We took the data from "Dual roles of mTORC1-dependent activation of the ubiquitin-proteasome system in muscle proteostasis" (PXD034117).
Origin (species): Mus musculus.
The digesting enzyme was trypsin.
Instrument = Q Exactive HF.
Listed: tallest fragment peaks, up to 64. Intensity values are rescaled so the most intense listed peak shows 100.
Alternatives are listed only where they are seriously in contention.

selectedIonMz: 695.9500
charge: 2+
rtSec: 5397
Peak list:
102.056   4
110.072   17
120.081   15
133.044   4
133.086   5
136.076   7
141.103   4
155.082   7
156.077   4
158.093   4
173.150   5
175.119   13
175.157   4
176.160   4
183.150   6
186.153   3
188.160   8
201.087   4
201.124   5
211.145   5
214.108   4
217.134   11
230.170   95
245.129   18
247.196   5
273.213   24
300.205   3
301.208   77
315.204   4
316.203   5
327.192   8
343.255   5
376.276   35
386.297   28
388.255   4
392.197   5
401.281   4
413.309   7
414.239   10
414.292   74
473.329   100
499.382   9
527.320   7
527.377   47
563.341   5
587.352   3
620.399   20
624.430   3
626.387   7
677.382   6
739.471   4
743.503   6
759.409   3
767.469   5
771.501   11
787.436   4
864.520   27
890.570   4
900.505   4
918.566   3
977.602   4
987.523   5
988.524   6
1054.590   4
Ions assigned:
y2: 473.329
cleaved tag: 230.170
b1: 301.208
b2: 414.292
b3: 527.377
y1: 376.276
a2: 386.297
y5: 864.520
a1: 273.213
y3: 620.399
PF internal: 245.129
Imm-F: 120.081
PF-CO internal: 217.134
b5: 771.501
a3: 499.382
a5: 743.503
LP-CO internal: 183.150
y4: 767.469
LP internal: 211.145
PFF internal: 392.197
a6: 890.570
y6: 977.602
b6: 918.566
b4: 624.430
Assignment: (+229.16)-AILPFFPK(+229.16)
Conf.: 99%
Calculated monoisotopic mass: 1389.8790 Da
Mass error: +4.6 ppm
Matched intensity: 74%
Bond coverage: 7 of 7
Source protein: Angiotensin-converting enzyme (Ace, P09470)
Location: 802-809
Measured neutral mass: 1389.885 Da
Residues whose order the peaks leave open: none